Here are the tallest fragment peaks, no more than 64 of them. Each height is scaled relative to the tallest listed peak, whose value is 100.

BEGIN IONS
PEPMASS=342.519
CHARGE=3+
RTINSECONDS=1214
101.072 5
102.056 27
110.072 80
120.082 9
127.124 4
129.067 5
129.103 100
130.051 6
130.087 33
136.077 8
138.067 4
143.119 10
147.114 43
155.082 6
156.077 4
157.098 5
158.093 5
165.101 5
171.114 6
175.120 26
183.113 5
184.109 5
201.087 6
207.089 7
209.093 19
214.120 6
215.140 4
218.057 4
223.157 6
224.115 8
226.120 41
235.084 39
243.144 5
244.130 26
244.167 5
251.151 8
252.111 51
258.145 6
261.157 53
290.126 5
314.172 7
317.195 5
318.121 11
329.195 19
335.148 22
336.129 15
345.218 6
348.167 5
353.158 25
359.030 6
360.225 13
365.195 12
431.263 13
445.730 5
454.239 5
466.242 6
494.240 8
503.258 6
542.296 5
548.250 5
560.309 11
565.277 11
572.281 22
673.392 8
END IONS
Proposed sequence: TNHIEAVNK
Reliability: 99%
Elemental formula: C43H72N14O15 | Precursor neutral mass: 1024.535 Da
Interpreted peaks: 147.11 [y1 +K] | 261.16 [y2 +N] | 360.23 [y3 +V] | 431.26 [y4 +A] | 560.31 [y5 +E] | 673.39 [y6 +I] | 353.16 [b3 +TNH] | 466.24 [b4 +I] | 129.10 [y1-H2O] | 130.09 [y1-NH3] | 244.13 [y2-NH3] | 542.30 [y5-H2O] | 454.24 [y8-NH3²⁺] | 335.15 [b3-H2O] | 336.13 [b3-NH3] | 314.17 [internal IEA] | 365.20 [internal NHI] | 494.24 [internal NHIE] | 102.06 [Imm-E] | 110.07 [Imm-H]

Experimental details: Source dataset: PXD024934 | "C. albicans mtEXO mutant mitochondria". The sample was obtained from Candida albicans. Experimental condition: material: isolated mitochondria; extract: FASP trypsin digest. For digestion, trypsin was used. Fragmentation by HCD; spectra measured on LTQ Orbitrap Elite.